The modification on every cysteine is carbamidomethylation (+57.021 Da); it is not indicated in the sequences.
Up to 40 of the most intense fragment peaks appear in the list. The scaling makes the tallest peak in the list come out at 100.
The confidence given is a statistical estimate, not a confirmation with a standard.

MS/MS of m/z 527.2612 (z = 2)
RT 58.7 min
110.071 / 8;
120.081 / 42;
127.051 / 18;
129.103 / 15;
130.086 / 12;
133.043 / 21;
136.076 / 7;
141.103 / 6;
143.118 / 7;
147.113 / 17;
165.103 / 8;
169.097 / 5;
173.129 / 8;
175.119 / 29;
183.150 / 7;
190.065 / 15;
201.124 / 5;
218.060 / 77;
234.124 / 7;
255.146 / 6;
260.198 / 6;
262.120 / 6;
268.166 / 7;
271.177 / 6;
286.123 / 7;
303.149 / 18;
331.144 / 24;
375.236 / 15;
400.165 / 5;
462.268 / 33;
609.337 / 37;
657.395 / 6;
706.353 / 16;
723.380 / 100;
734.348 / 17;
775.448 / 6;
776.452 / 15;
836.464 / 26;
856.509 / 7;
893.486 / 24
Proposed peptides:
  CGINFSSLR | confident
Mods: only the fixed ones
Calculated mass: 1052.5073 Da
Error: +0.5 ppm
From protein: Solute carrier family 15 member 2 (SLC15A2, Q16348)
Observed mass: 1052.508 Da
Residues whose order the peaks leave open: S7-L8
Annotated peaks:
110.071 / 8 n/a;
120.081 / 42 F immonium;
127.051 / 18 n/a;
129.103 / 15 n/a;
130.086 / 12 n/a;
133.043 / 21 a1;
136.076 / 7 n/a;
141.103 / 6 n/a;
143.118 / 7 n/a;
147.113 / 17 n/a;
165.103 / 8 n/a;
169.097 / 5 n/a;
173.129 / 8 int. SL-CO;
175.119 / 29 y1;
183.150 / 7 n/a;
190.065 / 15 a2;
201.124 / 5 int. SL;
218.060 / 77 b2;
234.124 / 7 int. NF-CO;
255.146 / 6 n/a;
260.198 / 6 n/a;
262.120 / 6 int. NF;
268.166 / 7 n/a;
271.177 / 6 y2-NH3;
286.123 / 7 n/a;
303.149 / 18 a3;
331.144 / 24 b3;
375.236 / 15 y3;
400.165 / 5 n/a;
462.268 / 33 y4;
609.337 / 37 y5;
657.395 / 6 n/a;
706.353 / 16 y6-NH3;
723.380 / 100 y6;
734.348 / 17 n/a;
775.448 / 6 n/a;
776.452 / 15 n/a;
836.464 / 26 y7;
856.509 / 7 n/a;
893.486 / 24 y8

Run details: The analysed material came from Homo sapiens. Experimental condition: clinical group: histologically normal; time: adult; material: frontal cortex; extract: SDS-PAGE gel protein fractionation; method: gel fractionation, LTQ Orbitrap Elite; fraction: 10. Protease for the digest: trypsin. Tandem mass spectra were obtained by HCD.